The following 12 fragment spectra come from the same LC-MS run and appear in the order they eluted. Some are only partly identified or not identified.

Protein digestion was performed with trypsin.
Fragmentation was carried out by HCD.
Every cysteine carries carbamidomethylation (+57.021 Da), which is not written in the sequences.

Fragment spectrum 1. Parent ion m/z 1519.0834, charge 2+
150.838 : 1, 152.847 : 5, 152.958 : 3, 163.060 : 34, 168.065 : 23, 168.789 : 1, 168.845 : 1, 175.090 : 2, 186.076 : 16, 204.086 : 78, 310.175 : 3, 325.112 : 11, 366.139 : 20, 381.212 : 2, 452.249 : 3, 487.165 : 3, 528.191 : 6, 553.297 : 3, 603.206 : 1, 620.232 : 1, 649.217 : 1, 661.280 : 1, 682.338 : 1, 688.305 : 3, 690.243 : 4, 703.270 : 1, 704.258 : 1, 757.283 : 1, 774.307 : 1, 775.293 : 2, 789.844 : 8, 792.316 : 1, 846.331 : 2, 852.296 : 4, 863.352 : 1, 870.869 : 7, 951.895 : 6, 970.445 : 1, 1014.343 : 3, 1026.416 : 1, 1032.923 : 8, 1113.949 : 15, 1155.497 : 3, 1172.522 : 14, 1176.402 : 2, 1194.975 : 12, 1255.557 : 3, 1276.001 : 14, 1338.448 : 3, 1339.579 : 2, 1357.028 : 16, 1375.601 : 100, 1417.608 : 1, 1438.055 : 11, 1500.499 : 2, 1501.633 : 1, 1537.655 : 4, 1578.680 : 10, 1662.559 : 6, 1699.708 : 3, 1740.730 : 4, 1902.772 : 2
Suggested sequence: AMSSN[+1864.6342]ETAAYK (prob. 0.90)
Peak assignments: 310.175 (y2+ +YK); 381.212 (y3+ +A); 452.249 (y4+ +A); 553.297 (y5+ +T); 682.338 (y6+ +E); 970.445 (y9+ +SSN); 620.232 (b6+); 792.316 (b8+ +TA); 863.352 (b9+ +A); 1026.416 (b10+ +Y); 603.206 (b6-NH3+); 703.270 (b7-H2O+); 704.258 (b7-NH3+); 774.307 (b8-H2O+); 775.293 (b8-NH3+); 846.331 (b9-NH3+); 175.090 (a2+); 168.065 (HexNAc-2H2O oxonium); 186.076 (HexNAc-H2O oxonium); 204.086 (HexNAc oxonium); 366.139 (HexHexNAc oxonium); 528.191 (Hex2HexNAc oxonium); 688.305 (Y1++); 789.844 (Y2++); 870.869 (Y3++); 951.895 (Y4++); 1032.923 (Y5++); 1172.522 (Y0+); 1375.601 (Y1+); 1578.680 (Y2+); 1740.730 (Y3+); 1902.772 (Y4+)

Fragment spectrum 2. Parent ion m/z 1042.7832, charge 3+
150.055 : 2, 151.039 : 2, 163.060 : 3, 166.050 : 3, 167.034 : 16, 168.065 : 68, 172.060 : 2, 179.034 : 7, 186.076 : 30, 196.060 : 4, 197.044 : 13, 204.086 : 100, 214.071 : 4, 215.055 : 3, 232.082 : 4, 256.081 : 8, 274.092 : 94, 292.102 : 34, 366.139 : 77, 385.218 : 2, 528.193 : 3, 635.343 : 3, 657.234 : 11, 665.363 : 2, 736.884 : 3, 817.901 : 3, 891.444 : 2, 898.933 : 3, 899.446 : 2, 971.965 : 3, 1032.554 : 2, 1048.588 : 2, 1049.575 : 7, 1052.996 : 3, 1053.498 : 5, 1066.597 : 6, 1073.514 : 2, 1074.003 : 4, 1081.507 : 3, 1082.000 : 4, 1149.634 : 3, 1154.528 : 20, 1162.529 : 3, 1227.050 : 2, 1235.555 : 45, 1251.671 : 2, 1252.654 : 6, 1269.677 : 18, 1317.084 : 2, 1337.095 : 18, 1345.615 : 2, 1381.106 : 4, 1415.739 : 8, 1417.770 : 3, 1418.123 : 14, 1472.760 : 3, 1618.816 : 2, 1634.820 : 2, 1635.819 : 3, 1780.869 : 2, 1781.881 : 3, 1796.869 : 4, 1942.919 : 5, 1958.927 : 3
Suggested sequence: not identified

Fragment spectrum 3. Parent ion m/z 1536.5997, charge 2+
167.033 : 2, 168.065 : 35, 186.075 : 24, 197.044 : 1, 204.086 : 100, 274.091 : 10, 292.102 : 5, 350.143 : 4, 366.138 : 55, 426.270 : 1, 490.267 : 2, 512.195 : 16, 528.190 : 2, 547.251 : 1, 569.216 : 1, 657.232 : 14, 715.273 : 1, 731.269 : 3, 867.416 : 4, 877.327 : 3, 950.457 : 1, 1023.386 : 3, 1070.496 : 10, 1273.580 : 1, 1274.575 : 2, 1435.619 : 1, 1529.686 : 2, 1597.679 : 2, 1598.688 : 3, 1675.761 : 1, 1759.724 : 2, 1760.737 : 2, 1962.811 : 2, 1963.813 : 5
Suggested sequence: not identified

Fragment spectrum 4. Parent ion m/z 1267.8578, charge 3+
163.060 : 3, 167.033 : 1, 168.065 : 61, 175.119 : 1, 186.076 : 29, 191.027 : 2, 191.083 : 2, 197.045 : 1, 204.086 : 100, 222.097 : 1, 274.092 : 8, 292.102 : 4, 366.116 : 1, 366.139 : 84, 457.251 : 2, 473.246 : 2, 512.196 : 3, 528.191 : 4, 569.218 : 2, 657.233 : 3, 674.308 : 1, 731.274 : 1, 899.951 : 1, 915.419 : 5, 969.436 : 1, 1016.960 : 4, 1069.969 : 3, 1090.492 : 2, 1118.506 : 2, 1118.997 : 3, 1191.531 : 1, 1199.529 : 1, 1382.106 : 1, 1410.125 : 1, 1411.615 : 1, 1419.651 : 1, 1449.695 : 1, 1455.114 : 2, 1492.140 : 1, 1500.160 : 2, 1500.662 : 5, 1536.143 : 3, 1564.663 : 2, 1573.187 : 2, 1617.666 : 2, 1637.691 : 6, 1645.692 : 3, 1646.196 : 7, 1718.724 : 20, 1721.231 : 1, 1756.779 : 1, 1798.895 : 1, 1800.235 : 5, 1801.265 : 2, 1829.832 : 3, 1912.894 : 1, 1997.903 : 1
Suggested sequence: none found

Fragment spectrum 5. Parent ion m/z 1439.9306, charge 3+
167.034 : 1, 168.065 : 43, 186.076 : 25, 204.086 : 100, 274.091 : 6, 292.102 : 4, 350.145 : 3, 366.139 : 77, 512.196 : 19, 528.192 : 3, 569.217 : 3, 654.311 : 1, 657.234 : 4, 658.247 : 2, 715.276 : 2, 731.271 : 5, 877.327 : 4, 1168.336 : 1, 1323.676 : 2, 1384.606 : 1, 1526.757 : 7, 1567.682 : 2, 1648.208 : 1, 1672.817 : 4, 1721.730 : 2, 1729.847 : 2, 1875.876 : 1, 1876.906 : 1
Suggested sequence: unidentified

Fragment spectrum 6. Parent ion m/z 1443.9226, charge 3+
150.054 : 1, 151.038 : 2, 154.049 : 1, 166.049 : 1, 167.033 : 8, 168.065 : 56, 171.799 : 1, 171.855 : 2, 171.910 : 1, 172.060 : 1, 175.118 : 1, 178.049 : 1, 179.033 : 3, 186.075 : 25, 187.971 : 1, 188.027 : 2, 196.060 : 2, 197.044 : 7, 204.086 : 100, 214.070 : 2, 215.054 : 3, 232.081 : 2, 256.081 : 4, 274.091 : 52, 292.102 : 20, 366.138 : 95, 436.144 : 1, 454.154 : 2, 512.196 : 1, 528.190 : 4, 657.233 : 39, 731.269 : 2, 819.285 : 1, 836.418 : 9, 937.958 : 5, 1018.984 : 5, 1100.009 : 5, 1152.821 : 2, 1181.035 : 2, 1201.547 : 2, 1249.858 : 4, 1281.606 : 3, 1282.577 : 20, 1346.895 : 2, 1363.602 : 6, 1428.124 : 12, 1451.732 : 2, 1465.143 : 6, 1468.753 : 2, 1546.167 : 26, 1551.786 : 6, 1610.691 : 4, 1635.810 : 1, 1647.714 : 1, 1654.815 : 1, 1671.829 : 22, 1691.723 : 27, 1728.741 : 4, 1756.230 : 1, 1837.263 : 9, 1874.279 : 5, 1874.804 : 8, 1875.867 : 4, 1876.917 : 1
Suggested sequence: no reliable match

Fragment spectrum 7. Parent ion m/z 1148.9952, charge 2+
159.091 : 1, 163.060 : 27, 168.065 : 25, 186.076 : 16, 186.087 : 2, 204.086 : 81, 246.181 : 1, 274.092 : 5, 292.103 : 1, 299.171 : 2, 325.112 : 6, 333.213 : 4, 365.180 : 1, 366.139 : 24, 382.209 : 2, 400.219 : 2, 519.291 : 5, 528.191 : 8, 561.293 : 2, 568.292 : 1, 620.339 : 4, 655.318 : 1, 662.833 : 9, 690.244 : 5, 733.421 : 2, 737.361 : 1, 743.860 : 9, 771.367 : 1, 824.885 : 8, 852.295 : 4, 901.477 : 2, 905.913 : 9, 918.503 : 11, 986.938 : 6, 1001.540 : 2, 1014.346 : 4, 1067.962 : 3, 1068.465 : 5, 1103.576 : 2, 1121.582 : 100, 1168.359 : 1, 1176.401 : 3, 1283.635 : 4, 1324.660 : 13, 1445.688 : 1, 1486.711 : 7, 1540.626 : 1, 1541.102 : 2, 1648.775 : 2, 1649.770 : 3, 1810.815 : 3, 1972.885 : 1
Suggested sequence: ANLTWSVK plus an N-glycan near 1378 Da; its composition is open (prob. 0.90)
Peak assignments: 246.181 (y2+ +VK); 333.213 (y3+ +S); 519.291 (y4+ +W); 620.339 (y5+ +T); 733.421 (y6+ +L); 186.087 (b2+ +AN); 299.171 (b3+ +L); 400.219 (b4+ +T); 382.209 (b4-H2O+); 568.292 (b5-H2O+); 655.318 (b6-H2O+); 168.065 (HexNAc-2H2O oxonium); 186.076 (HexNAc-H2O oxonium); 204.086 (HexNAc oxonium); 366.139 (HexHexNAc oxonium); 528.191 (Hex2HexNAc oxonium); 561.293 (Y1++); 662.833 (Y2++); 743.860 (Y3++); 824.885 (Y4++); 905.913 (Y5++); 918.503 (Y0+); 1121.582 (Y1+); 1324.660 (Y2+); 1486.711 (Y3+); 1648.775 (Y4+); 1810.815 (Y5+); 159.091 (Imm-W); 1649.770 (Y4+ 13C)

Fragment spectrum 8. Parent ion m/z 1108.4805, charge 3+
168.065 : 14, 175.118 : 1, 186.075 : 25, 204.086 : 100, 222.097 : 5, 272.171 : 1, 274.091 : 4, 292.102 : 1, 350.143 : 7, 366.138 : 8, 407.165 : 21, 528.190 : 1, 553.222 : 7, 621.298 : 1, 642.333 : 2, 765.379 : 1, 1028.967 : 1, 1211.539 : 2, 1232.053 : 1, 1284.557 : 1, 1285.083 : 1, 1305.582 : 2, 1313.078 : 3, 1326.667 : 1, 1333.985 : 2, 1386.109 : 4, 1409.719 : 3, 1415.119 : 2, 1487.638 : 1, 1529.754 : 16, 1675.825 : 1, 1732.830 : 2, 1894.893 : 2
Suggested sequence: LENITNPWSPR plus an N-glycan near 1997 Da; its composition is open (prob. 0.90)
Peak assignments: 175.118 (y1+ +R); 272.171 (y2+ +P); 642.333 (y5+ +PWS); 765.379 (b7-NH3+); 168.065 (HexNAc-2H2O oxonium); 186.075 (HexNAc-H2O oxonium); 204.086 (HexNAc oxonium); 366.138 (HexHexNAc oxonium); 528.190 (Hex2HexNAc oxonium); 1028.967 (Y4++); 1326.667 (Y0+); 1529.754 (Y1+); 1675.825 (Y1+Fuc+); 1732.830 (Y2+); 1894.893 (Y3+)

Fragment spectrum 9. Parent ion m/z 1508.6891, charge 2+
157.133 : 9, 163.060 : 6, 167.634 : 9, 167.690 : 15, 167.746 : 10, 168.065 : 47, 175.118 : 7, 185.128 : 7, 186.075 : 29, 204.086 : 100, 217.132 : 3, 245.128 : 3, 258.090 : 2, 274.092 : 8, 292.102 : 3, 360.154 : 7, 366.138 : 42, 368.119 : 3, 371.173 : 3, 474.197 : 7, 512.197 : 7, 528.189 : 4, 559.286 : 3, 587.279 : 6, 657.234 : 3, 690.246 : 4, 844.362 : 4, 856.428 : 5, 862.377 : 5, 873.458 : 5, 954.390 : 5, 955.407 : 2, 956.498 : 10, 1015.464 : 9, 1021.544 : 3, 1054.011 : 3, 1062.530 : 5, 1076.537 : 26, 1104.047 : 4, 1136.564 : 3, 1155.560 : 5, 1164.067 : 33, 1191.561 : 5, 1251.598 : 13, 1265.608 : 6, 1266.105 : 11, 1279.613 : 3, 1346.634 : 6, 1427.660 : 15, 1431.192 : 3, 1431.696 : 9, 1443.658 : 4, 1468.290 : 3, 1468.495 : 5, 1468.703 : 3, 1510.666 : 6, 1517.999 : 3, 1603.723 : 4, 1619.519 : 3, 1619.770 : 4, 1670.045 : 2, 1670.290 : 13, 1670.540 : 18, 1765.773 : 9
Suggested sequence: ALLPFDNLHDDPCLLTNR with an N-glycan of about 892 Da, composition not settled (prob. 0.90)
Peak assignments: 175.118 (y1+ +R); 873.458 (y7+); 185.128 (b2+ +AL); 1021.544 (b9+); 1136.564 (b10+ +D); 1251.598 (b11+ +D); 856.428 (y7-NH3+); 157.133 (a2+); 168.065 (HexNAc-2H2O oxonium); 186.075 (HexNAc-H2O oxonium); 204.086 (HexNAc oxonium); 366.138 (HexHexNAc oxonium); 528.189 (Hex2HexNAc oxonium); 1062.530 (Y0++); 1164.067 (Y1++); 1265.608 (Y2++); 1346.634 (Y3++); 1427.660 (Y4++); 217.132 (int. PF-CO); 245.128 (int. PF); 258.090 (int. PC); 360.154 (int. PFD); 368.119 (int. HDD); 371.173 (int. PCL); 474.197 (int. PFDN); 587.279 (int. PFDNL); 1266.105 (Y2++ 13C)

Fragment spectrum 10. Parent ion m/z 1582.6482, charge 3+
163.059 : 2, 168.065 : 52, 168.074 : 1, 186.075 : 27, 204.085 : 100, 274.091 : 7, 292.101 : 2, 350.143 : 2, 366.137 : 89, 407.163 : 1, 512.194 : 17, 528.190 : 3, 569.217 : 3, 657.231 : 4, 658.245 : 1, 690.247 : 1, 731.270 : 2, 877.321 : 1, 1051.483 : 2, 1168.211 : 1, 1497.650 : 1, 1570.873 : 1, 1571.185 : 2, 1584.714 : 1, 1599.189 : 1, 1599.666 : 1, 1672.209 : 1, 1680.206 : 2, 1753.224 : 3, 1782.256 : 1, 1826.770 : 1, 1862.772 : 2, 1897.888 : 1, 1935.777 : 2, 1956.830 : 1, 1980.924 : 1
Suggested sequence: no reliable match

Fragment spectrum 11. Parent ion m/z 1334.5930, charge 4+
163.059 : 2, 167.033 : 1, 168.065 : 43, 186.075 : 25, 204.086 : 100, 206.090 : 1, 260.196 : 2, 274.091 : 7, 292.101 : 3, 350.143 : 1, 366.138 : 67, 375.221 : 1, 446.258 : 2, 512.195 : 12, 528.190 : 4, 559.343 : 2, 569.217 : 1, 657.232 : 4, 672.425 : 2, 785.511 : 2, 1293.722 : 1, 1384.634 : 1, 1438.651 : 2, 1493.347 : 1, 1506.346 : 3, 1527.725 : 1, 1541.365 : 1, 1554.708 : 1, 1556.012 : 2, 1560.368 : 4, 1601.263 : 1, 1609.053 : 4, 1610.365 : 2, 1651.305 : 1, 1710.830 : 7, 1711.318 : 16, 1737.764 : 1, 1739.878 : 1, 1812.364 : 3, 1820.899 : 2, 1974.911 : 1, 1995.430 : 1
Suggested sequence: no peptide assigned

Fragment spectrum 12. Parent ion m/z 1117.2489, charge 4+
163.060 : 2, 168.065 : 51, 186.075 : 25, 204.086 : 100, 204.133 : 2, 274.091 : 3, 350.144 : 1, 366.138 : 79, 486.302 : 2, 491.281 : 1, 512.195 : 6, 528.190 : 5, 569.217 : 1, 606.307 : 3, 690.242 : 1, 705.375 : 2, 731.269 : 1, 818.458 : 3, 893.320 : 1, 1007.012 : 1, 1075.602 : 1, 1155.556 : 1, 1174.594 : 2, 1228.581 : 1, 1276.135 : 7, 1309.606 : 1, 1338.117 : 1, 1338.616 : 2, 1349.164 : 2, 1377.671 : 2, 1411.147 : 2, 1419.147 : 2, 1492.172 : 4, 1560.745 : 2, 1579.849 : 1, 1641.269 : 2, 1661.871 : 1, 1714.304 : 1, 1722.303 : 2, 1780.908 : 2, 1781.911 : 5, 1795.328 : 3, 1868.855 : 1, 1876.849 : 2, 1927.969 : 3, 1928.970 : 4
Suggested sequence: GLTLQNSQWMNGTVIVDSTVGK carrying about 2118 Da of N-glycan of unsettled composition (prob. 0.90)
Peak assignments: 204.133 (y2+ +GK); 491.281 (y5+ +STV); 606.307 (y6+ +D); 705.375 (y7+ +V); 818.458 (y8+ +I); 1075.602 (y11+ +GTV); 168.065 (HexNAc-2H2O oxonium); 186.075 (HexNAc-H2O oxonium); 204.086 (HexNAc oxonium); 366.138 (HexHexNAc oxonium); 512.195 (HexHexNAcFuc oxonium); 528.190 (Hex2HexNAc oxonium); 1174.594 (Y0++); 1276.135 (Y1++); 1349.164 (Y1+Fuc++); 1377.671 (Y2++)